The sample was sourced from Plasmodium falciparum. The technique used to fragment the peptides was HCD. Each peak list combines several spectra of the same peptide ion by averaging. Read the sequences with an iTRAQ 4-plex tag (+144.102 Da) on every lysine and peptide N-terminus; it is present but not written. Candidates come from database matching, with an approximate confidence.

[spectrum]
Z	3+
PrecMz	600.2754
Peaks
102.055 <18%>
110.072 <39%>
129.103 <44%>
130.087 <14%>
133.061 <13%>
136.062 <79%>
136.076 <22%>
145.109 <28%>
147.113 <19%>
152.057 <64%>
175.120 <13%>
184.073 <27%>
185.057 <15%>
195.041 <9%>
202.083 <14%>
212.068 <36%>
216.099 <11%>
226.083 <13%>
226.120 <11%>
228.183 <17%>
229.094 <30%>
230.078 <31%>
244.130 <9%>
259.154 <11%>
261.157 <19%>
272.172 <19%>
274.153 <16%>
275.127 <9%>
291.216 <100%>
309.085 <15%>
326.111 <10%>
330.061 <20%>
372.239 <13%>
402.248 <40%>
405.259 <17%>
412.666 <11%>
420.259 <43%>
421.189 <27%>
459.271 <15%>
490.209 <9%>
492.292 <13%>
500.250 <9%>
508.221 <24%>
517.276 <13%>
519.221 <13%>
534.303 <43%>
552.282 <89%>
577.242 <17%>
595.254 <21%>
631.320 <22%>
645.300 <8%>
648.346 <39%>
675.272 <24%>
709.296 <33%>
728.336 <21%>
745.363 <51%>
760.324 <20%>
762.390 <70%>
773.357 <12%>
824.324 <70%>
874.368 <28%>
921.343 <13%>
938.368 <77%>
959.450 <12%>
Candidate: EM(ox)SSNDNVNNNEK 0.99
Calculated mass: 1797.8043 Da; Bonds covered: 12 of 12; Order not shown by the fragments: none
Identified fragments: 291.216: y1; 420.259: y2; 534.303: y3; 648.346: y4; 762.390: y5; 274.153: b1; 421.189: b2; 508.221: b3; 595.254: b4; 709.296: b5; 824.324: b6; 938.368: b7; 402.248: y2-H2O; 517.276: y3-NH3; 631.320: y4-NH3; 745.363: y5-NH3; 490.209: b3-H2O; 577.242: b4-H2O; 645.300: b5-CH4SO; 760.324: b6-CH4SO; 874.368: b7-CH4SO; 921.343: b7-NH3; 184.073: internal-SN-H2O; 202.083: internal-SN; 229.094: internal-NN; 230.078: internal-ND; 102.055: E immonium; 145.109: whole tag